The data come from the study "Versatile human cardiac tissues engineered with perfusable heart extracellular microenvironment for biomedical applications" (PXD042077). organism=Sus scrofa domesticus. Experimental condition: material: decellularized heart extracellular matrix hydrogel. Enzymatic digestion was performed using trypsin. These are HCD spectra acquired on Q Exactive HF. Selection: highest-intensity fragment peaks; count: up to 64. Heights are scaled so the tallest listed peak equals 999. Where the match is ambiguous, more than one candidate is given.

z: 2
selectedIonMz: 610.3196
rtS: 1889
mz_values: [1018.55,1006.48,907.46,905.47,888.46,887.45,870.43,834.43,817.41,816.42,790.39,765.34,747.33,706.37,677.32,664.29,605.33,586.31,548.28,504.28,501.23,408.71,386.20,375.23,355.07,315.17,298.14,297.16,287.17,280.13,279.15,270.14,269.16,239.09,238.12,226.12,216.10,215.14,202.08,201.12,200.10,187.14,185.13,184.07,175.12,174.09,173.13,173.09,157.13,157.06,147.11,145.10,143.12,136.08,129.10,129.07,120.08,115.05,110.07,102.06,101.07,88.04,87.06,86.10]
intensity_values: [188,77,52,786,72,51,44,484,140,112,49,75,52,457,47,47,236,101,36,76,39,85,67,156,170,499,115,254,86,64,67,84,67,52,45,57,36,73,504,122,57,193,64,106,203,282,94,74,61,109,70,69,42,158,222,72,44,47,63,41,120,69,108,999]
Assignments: 175.12 y1 +R | 375.23 y3 +SL | 504.28 y4 +E | 605.33 y5 +T | 706.37 y6 +T | 834.43 y7 +Q | 905.47 y8 +A | 1018.55 y9 +L | 202.08 b2 +NS | 315.17 b3 +L | 386.20 b4 +A | 816.42 y7-H2O | 408.71 y7-H2O++ | 184.07 b2-H2O | 297.16 b3-H2O | 298.14 b3-NH3 | 87.06 a1 | 174.09 a2 | 287.17 a3 | 157.13 internal-LA-CO | 173.13 internal-SL-CO | 185.13 internal-LA | 200.10 internal-AQ | 201.12 internal-SL | 86.10 Imm-L/I | 101.07 Imm-Q | 102.06 Imm-E
Candidate: NSLAQTTESLR (prob. 0.99)
Modified residues: none | Theoretical neutral mass: 1218.6204 Da | Precursor mass error: +3.5 ppm | Explained intensity: 69% | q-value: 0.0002 | Measured neutral mass: 1218.625 Da | Residues the ladder does not order: N1-S2, S9-L10